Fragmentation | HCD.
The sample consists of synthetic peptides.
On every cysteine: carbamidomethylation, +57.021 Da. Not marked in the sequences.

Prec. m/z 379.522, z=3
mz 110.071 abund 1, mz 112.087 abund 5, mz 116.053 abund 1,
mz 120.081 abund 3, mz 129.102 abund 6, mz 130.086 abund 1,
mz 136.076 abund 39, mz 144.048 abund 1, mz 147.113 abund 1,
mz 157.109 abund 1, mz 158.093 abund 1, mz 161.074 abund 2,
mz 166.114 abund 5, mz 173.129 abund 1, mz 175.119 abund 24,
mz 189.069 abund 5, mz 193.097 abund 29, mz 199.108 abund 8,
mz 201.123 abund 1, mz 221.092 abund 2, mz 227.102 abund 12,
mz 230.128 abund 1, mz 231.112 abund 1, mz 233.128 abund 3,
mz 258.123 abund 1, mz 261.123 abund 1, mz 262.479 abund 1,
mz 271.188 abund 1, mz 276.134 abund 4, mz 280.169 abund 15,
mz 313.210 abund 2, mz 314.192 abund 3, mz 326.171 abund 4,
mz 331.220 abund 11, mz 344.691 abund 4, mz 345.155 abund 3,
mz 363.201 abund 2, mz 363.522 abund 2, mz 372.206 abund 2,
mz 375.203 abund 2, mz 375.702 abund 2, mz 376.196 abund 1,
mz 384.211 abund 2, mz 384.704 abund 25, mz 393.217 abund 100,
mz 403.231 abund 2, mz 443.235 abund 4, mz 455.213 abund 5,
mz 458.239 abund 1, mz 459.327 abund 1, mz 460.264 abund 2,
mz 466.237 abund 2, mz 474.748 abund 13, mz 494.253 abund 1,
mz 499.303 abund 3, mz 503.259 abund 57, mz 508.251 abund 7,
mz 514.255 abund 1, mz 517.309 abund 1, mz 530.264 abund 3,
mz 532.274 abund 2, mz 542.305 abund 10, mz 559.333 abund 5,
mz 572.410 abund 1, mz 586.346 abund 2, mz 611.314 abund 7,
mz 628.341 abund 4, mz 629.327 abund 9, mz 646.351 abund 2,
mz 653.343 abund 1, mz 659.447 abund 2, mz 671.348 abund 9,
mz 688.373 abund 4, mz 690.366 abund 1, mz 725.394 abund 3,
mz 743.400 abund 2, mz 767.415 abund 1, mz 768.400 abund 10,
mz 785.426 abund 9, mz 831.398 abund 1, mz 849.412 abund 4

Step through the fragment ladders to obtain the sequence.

Given a precursor m/z of 379.522 and a charge of 3+, the neutral mass equals 1135.544 Da.

y series read C-terminus first; origin at water plus a proton (19.018):
y1 175.119: +156.101 = R
y2 331.220: +156.101 = R
y3 460.264: +129.044 = E
y4 559.333: +99.069 = V
y5 688.373: +129.040 = E
y6 785.426: +97.053 = P
From: last y ion; to: whole peptide (MH+); difference: 351.13 = residues left unassigned

These singly charged ions give only part of the sequence: {351.13}PEVERR.

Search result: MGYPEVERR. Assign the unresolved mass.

MGY weighs 351.125, for the gap of 351.13.
Calculated mass 1135.544 Da; observed 1135.544 Da.

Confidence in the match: firm
Ions assigned: 393.217 (y6++), 503.259 (y8++), 136.076 (Imm-Y), 193.097 (int. GY-CO), 384.704 (y6-NH3++), 175.119 (y1+), 280.169 (y4++), 474.748 (y7++), 227.102 (int. PE), 331.220 (y2+), 768.400 (y6-NH3+), 542.305 (y4-NH3+), 785.426 (y6+), 671.348 (y5-NH3+), 199.108 (int. PE-CO), 611.314 (int. PEVER), 166.114 (y2++), 455.213 (int. PEVE), 559.333 (y4+), 189.069 (b2+), 112.087 (Imm-R-NH3), 344.691 (y5++), 688.373 (y5+), 326.171 (int. PEV), 443.235 (y3-NH3+), 314.192 (y2-NH3+), 233.128 (int. YP-CO), 460.264 (y3+), 313.210 (y2-H2O+), 161.074 (a2+), 221.092 (int. GY), 384.211 (y6-H2O++), 466.237 (y7-NH3++), 157.109 (y1-H2O+), 767.415 (y6-H2O+), 262.479 (y6+++), 261.123 (int. YP), 494.253 (y8-H2O++), 158.093 (y1-NH3+)